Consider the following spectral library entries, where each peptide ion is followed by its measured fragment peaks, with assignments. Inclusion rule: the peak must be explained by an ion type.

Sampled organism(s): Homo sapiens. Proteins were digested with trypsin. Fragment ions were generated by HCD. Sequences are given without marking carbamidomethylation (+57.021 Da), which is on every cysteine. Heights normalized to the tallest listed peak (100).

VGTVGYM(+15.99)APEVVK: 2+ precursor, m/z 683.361
mass = 129.102 abundance = 48 ann = a2
mass = 130.086 abundance = 19 ann = y1-NH3
mass = 136.076 abundance = 20 ann = Y immonium
mass = 147.113 abundance = 33 ann = y1
mass = 157.097 abundance = 29 ann = b2
mass = 173.128 abundance = 40 ann = internal TV-CO
mass = 201.123 abundance = 19 ann = internal TV
mass = 227.103 abundance = 16 ann = internal PE
mass = 230.150 abundance = 12 ann = a3
mass = 240.134 abundance = 100 ann = b3-H2O
mass = 246.181 abundance = 27 ann = y2
mass = 258.145 abundance = 81 ann = b3
mass = 315.165 abundance = 12 ann = internal GTVG
mass = 326.171 abundance = 32 ann = internal PEV
mass = 339.202 abundance = 17 ann = b4-H2O
mass = 345.249 abundance = 15 ann = y3
mass = 368.128 abundance = 19 ann = internal GYM(+15.99)
mass = 397.207 abundance = 12 ann = internal APEV
mass = 425.239 abundance = 19 ann = internal PEVV
mass = 571.344 abundance = 94 ann = y5
mass = 642.382 abundance = 54 ann = y6
mass = 725.420 abundance = 26 ann = y7-CH4SO
mass = 789.417 abundance = 35 ann = y7
mass = 888.481 abundance = 21 ann = y8-CH4SO
mass = 945.503 abundance = 81 ann = y9-CH4SO
mass = 952.481 abundance = 23 ann = y8
mass = 1009.502 abundance = 97 ann = y9
mass = 1108.569 abundance = 15 ann = y10
Match confidence: very high, 99%